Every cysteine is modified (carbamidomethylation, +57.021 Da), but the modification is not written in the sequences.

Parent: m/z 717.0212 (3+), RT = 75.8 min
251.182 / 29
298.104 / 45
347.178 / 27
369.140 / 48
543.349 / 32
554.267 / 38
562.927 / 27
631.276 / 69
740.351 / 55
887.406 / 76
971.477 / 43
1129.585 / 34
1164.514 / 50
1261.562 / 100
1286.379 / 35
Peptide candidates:
1. QADAILYIPGGYFGEGHNAR	toss-up
Measured neutral mass: 2148.042 Da
Peaks accounted for:
y7 740.35
y8 +F 887.41
y11 +GGY 1164.51
y12 +P 1261.56
b3-NH3 298.10
b4-NH3 369.14

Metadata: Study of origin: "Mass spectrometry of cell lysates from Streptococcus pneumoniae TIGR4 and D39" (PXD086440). Organisms in this study: Streptococcus pneumoniae TIGR4 and Streptococcus pneumoniae D39. The sample was digested using trypsin. Note that the instrument was Q Exactive HF.